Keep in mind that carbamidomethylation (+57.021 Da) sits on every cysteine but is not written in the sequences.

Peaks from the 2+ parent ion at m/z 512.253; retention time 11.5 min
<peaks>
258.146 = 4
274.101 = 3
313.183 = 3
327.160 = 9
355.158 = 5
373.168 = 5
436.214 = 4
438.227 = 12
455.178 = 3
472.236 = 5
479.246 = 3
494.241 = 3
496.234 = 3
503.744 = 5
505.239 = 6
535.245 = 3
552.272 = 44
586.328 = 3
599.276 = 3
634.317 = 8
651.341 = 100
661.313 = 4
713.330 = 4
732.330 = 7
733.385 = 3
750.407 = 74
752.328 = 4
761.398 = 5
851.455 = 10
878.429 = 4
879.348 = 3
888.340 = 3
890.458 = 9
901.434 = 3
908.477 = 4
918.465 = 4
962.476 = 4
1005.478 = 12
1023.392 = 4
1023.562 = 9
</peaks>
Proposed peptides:
- DGTVVNYQK: 0.99
Bonds covered: 6 of 8
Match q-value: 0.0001
Residues whose order the peaks leave open: Y7-K9
Fragment ions:
y5 651.34
y6 750.41
y4 552.27
y3 438.23
y7 851.46
y8-H2O 890.46
y5-NH3 634.32
internal VNYQ 505.24
b5 472.24
b4 373.17
b4-H2O 355.16
parent-NH3²⁺ 503.74
y8 908.48
y2-NH3 258.15
y6-NH3 733.39
b3 274.10
y4-NH3 535.25
internal VVN 313.18

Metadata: The sample under study is from Periconia digitata. The sample was digested using trypsin. The spectra were recorded on timsTOF Pro.